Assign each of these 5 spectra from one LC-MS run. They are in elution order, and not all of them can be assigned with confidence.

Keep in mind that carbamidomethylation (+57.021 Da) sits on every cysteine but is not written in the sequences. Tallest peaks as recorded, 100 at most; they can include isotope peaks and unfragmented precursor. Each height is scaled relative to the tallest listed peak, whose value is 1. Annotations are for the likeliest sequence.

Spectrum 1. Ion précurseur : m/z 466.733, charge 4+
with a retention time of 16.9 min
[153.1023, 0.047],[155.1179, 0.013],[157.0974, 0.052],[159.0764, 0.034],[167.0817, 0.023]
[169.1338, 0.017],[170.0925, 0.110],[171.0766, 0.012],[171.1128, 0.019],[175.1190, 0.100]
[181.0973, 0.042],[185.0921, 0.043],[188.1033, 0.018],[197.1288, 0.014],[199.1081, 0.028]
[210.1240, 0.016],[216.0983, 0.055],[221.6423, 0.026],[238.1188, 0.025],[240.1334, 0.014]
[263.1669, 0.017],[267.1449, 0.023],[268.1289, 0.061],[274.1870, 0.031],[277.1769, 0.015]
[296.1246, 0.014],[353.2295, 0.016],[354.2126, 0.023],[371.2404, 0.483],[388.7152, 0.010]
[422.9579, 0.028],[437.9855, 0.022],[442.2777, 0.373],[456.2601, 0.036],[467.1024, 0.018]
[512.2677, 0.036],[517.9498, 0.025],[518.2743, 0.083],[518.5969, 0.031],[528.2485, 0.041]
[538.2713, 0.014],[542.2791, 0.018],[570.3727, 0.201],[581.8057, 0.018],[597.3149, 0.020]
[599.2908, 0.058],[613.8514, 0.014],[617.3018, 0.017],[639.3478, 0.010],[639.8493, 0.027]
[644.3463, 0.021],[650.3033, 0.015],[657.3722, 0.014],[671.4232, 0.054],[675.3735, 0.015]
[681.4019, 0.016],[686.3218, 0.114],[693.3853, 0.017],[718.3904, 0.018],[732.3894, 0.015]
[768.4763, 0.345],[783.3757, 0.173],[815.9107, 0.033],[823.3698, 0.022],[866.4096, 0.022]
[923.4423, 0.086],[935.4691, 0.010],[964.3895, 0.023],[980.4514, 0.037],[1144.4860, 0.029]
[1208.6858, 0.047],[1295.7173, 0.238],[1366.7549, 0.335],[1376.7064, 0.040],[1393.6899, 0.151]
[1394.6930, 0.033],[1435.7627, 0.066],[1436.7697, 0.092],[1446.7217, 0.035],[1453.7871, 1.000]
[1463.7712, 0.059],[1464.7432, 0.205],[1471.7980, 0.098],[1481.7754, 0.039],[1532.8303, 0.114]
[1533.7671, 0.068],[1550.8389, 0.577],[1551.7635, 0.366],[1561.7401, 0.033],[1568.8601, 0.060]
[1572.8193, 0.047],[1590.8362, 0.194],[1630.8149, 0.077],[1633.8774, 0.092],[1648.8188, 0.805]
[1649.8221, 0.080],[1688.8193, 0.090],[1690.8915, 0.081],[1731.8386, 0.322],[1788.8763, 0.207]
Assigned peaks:
- y1, 175.1190
- y2, 274.1870
- y3, 371.2404
- y4, 442.2777
- y4 2+, 221.6423
- y5, 570.3727
- y6, 671.4232
- y7, 768.4763
- y8, 935.4691
- y12, 1393.6899
- y13, 1464.7432
- y14, 1551.7635
- y15, 1648.8188
- b3, 216.0983
- y3-H2O, 353.2295
- y3-NH3, 354.2126
- y5-NH3 2+, 277.1769
- y11-H3PO4, 1208.6858
- y12-H3PO4, 1295.7173
- y13-H3PO4, 1366.7549
- y13-H2O, 1446.7217
- y14-H3PO4, 1453.7871
- y14-H2O, 1533.7671
- y15-H3PO4, 1550.8389
- y15-H2O, 1630.8149
- y15-H2O 2+, 815.9107
- y17-H2O, 1788.8763
- a3, 188.1033
- PS-CO internal, 157.0974
- GT internal, 159.0764
- PS-H2O internal, 167.0817
- PV-CO internal, 169.1338
- TP-CO internal, 171.1128
- TP-H2O internal, 181.0973
- PS internal, 185.0921
- PV internal, 197.1288
- TP internal, 199.1081
- y12 13C, 1394.6930
- y15 13C, 1649.8221
Putative IDs:
  GGTPSASTRNS[Phospho]PTKAPVR | fair, 70%
  GGTPSAS[Phospho]TRNSPTKAPVR | speculative, 15%
  GGTPS[Phospho]ASTRNSPTKAPVR | speculative, 5%
Observed mass: 1862.903 Da

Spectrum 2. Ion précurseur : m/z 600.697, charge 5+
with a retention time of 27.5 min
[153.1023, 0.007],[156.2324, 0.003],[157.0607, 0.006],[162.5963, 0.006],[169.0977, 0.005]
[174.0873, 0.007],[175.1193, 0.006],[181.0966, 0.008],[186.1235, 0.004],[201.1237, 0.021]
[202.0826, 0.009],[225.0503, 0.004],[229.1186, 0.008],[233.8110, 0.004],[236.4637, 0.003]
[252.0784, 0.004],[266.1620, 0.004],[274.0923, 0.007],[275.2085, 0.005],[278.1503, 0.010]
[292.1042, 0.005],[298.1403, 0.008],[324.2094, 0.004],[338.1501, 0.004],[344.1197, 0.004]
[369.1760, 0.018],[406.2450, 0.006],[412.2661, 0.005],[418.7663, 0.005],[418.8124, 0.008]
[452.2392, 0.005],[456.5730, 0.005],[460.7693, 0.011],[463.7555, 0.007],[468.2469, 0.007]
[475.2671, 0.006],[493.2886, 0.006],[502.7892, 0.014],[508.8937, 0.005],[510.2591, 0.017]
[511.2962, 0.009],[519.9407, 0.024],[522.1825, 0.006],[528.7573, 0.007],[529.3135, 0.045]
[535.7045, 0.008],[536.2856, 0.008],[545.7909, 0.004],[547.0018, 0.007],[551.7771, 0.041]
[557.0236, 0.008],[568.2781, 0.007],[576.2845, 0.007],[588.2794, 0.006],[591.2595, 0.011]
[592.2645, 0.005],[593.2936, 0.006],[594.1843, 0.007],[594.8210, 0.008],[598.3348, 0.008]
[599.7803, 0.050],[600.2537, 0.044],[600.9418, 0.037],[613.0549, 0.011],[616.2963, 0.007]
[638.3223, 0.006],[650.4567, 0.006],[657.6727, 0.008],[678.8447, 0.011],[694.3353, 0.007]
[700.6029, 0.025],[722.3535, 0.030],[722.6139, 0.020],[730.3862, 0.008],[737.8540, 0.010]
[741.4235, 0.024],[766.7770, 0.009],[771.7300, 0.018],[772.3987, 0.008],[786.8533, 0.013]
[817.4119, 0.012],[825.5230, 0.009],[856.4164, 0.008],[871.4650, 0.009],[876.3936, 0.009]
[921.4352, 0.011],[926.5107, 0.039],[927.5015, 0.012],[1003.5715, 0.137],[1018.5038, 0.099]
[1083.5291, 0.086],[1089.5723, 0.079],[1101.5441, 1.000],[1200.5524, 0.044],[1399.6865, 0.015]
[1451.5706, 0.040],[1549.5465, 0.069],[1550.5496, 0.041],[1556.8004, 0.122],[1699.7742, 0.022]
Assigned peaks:
- y2, 275.2085
- y3, 412.2661
- y6, 741.4235
- y8, 926.5107
- y8 2+, 463.7555
- y9, 1089.5723
- y10 2+, 594.8210
- y13 2+, 730.3862
- y14, 1556.8004
- y16 2+, 871.4650
- y26 2+, 1399.6865
- b2, 202.0826
- y9-H2O 2+, 536.2856
- a2, 174.0873
Putative IDs:
  NSSYVHGGLDNNGKPAEAVYGQSEIHKK | tentative, 60%
Observed mass: 2998.449 Da

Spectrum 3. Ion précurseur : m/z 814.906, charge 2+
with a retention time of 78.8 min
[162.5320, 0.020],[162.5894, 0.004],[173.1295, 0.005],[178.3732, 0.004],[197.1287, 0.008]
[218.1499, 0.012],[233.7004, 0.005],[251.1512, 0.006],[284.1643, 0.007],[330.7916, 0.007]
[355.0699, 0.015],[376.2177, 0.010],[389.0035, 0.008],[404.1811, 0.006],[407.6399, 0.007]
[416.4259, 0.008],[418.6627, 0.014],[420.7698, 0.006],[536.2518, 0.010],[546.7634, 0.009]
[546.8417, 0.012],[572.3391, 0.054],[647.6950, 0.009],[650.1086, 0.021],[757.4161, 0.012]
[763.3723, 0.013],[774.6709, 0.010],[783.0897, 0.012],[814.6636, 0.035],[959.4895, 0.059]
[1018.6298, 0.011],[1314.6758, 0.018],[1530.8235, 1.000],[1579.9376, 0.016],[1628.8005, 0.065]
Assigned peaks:
- y2, 218.1499
- y4, 376.2177
- y6, 572.3391
- b9-H3PO4, 959.4895
- precursor, 1628.8005
Putative IDs:
  FGSRESLS[Phospho]IPVSAAK | speculative, 25%
  FGSRES[Phospho]LSIPVSAAK | speculative, 20%
  FGS[Phospho]RESLSIPVSAAK | speculative, 15%
Observed mass: 1627.797 Da

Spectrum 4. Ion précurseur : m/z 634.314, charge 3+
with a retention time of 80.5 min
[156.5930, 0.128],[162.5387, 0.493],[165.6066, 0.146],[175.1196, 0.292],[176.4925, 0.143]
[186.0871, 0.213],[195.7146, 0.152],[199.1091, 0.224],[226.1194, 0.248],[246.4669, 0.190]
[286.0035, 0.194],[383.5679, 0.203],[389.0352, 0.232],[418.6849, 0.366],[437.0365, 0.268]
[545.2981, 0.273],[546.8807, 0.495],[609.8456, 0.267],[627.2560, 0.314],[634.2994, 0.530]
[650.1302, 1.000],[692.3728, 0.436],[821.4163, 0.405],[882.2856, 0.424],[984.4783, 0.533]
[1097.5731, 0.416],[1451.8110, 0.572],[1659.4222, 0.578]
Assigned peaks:
- y1, 175.1196
- y4, 545.2981
- y5, 692.3728
- y6, 821.4163
- y7, 984.4783
- y8, 1097.5731
- b2-H2O, 226.1194
Putative IDs:
  DKETSKDIYEFIEQR | good, 90%
Mods: none
Elemental formula: C83H129N21O30
Observed mass: 1899.920 Da

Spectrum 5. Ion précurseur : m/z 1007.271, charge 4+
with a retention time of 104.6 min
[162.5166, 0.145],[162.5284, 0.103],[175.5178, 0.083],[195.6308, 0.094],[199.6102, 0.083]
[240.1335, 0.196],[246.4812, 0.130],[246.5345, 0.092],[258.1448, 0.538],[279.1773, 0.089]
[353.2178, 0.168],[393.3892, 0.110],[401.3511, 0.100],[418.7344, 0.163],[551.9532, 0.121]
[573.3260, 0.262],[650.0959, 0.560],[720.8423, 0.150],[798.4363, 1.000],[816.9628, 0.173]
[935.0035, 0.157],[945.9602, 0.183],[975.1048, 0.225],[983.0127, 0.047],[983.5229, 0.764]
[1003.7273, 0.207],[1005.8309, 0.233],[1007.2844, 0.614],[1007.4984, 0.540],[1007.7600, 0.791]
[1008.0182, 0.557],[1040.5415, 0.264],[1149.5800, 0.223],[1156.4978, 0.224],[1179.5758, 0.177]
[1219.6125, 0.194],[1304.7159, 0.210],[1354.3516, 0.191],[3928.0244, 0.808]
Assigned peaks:
- y5, 573.3260
- y7, 798.4363
- y18 2+, 983.0127
- b3, 258.1448
- b3-H2O, 240.1335
- b4-H2O, 353.2178
Putative IDs:
  GVTIPYRPKPSGS[Phospho]PVIFAGGQAYAVQGQHAIPQPDLTK | tentative, 45%
  GVTIPYRPKPS[Phospho]GSPVIFAGGQAYAVQGQHAIPQPDLTK | speculative, 10%
Observed mass: 4025.055 Da

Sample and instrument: This sample is of Carassius carassius origin. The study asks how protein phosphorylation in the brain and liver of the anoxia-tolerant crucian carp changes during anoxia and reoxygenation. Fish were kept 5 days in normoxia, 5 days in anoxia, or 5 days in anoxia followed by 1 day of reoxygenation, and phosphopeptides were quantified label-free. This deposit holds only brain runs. Sample conditions: material: brain; extract: phosphopeptides (TiO2 enrichment). For digestion, trypsin was used. What were the spectra measured on? Q Exactive.